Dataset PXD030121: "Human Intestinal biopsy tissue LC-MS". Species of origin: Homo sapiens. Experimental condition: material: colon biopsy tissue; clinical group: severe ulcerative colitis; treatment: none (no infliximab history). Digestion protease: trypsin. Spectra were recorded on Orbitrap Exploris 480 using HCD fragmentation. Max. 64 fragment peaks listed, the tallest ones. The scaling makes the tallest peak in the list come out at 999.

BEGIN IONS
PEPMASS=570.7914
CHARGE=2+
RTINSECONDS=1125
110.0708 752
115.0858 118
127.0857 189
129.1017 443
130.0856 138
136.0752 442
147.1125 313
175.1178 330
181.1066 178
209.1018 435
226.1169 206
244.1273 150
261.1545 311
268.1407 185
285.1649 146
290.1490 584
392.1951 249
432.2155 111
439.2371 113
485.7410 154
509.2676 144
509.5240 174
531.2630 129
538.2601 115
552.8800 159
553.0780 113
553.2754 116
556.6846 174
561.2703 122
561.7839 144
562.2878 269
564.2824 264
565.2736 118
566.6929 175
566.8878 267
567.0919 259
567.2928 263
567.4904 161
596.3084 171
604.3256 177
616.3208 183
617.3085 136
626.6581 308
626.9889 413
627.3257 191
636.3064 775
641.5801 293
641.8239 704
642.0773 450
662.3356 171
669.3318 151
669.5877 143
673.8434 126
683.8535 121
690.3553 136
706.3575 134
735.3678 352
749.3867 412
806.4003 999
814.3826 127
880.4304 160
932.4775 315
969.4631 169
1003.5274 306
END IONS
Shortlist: {"HAELNAIMNK": 0.99}
Molecular formula: C48H81N15O15S; Cleavages seen: 8 of 9; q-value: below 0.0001; Source protein: Deoxycytidylate deaminase (DCTD, P32321); Organism: Homo sapiens; Cleavage: one end was not made by the enzyme
Peak assignments: 636.3064: b6 | 110.0708: imm H | 129.1017: y1-H2O | 209.1018: b2 | 749.3867: b7 | 932.4775: y8 | 147.1125: y1 | 261.1545: y2 | 1003.5274: y9 | 562.2878: prec-NH3^2+ | 392.1951: y3 | 181.1066: a2 | 880.4304: b8 | 244.1273: y2-NH3 | 561.7839: prec-H2O^2+ | 130.0856: y1-NH3 | 690.3553: y6 | 565.2736: b5